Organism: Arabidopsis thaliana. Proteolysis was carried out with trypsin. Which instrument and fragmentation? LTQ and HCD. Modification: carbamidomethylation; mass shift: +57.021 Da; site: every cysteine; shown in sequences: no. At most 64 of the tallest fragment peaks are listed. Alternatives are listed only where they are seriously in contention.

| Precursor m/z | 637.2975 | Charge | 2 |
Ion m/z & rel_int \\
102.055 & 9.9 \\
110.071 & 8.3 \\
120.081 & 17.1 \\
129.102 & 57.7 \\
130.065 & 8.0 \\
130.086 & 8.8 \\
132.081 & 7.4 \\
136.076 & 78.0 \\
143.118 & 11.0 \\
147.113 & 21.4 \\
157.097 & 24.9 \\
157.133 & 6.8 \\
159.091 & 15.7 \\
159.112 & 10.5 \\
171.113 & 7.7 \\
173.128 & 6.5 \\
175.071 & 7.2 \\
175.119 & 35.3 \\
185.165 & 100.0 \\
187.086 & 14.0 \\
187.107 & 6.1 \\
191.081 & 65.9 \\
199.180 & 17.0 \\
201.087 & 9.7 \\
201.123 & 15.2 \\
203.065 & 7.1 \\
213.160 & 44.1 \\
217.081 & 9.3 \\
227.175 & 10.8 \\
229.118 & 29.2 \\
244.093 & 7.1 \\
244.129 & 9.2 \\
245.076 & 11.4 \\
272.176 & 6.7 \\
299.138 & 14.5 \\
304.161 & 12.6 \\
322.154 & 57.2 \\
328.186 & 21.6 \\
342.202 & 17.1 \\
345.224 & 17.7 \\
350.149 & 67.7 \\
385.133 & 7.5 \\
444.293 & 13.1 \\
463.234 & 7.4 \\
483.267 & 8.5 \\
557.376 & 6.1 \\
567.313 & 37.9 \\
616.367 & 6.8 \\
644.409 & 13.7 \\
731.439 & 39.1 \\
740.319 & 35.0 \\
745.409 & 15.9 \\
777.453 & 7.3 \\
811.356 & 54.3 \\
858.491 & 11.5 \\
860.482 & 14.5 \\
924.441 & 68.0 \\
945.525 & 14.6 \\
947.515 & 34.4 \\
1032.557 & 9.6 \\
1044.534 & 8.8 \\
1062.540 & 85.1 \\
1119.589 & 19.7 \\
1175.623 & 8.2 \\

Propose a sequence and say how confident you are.
- YWLAGSYEER (confidence 0.99)

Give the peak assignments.
102.06,immonium E
136.08,immonium Y
159.09,immonium W
175.12,y1
304.16,y2
322.15,a2
350.15,b2
463.23,b3
740.32,y6
811.36,y7
924.44,y8